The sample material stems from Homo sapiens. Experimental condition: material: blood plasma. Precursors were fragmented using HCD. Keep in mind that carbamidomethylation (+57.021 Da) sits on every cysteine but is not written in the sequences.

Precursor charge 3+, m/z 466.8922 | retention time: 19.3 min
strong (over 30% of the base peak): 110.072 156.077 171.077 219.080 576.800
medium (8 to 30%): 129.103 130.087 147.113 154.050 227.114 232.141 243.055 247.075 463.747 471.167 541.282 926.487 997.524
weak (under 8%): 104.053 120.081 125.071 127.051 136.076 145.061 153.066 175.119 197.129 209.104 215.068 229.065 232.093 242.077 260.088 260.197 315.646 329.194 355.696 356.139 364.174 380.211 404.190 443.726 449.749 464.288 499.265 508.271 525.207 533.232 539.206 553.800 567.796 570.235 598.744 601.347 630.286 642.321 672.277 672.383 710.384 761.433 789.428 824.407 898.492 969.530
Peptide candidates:
- N(+0.98)MATRPYSIHAH - 0.99
Modifications: deamidation on N1; Elemental formula: C60H91N19O18S; Calculated monoisotopic mass: 1397.6510 Da; Mass error: +2.7 ppm; Matched intensity: 45%; Bond coverage: 7 of 11; From protein: Ceruloplasmin (CP, P00450); Taxon: Homo sapiens; Neutral mass: 1397.655 Da
Labelled peaks: y(1) 156.077; y(2) 227.114; y(3) 364.174; y(7) 824.407; y(9)²⁺ 541.282; y(10)²⁺ 576.800; y(11)²⁺ 642.321; b(2) 247.075; y(2)-H2O 209.104; y(10)-H2O²⁺ 567.796; b(2)-H2O 229.065; a(2) 219.080; internal ATR 329.194; imm. M 104.053; imm. H 110.072; imm. Y 136.076